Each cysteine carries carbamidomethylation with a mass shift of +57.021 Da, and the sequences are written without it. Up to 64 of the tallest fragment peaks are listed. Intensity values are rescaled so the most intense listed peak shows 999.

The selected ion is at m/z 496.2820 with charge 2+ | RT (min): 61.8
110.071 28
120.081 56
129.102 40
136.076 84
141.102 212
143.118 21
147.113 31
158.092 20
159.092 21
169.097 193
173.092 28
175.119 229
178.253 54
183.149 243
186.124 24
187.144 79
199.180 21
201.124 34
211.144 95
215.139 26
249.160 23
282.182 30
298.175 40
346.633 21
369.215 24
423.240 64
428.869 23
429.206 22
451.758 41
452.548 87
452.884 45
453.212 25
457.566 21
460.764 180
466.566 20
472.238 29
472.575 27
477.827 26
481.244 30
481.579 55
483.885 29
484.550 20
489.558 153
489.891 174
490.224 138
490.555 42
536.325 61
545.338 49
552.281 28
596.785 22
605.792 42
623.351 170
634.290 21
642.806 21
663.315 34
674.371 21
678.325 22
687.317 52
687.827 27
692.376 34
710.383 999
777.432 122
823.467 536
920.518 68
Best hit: APISSLFTR - leaning, 75% / APLSSLFTR - doubtful, 20%
I/L variants: identical fragment masses.
Peaks accounted for, taking the likeliest candidate:
110.071 28 ?
120.081 56 immonium F
129.102 40 ?
136.076 84 ?
141.102 212 a2
143.118 21 ?
147.113 31 ?
158.092 20 y1-NH3
159.092 21 ?
169.097 193 b2
173.092 28 ?
175.119 229 y1
178.253 54 ?
183.149 243 int. PI-CO
186.124 24 ?
187.144 79 ?
199.180 21 ?
201.124 34 int. IS
211.144 95 int. PI
215.139 26 ?
249.160 23 ?
282.182 30 b3
298.175 40 int. PIS
346.633 21 ?
369.215 24 b4
423.240 64 y3
428.869 23 ?
429.206 22 ?
451.758 41 y8-H2O++
452.548 87 ?
452.884 45 ?
453.212 25 ?
457.566 21 ?
460.764 180 y8++
466.566 20 ?
472.238 29 ?
472.575 27 ?
477.827 26 ?
481.244 30 ?
481.579 55 ?
483.885 29 ?
484.550 20 ?
489.558 153 ?
489.891 174 ?
490.224 138 ?
490.555 42 ?
536.325 61 y4
545.338 49 ?
552.281 28 ?
596.785 22 ?
605.792 42 ?
623.351 170 y5
634.290 21 ?
642.806 21 ?
663.315 34 ?
674.371 21 ?
678.325 22 ?
687.317 52 ?
687.827 27 ?
692.376 34 y6-H2O
710.383 999 y6
777.432 122 ?
823.467 536 y7
920.518 68 y8

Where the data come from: This sample is of Moorella thermoacetica ATCC 39073 origin. Sample details: strain: ATCC 39073. Proteins were digested with trypsin. Run on Orbitrap Fusion Lumos, fragmented with HCD.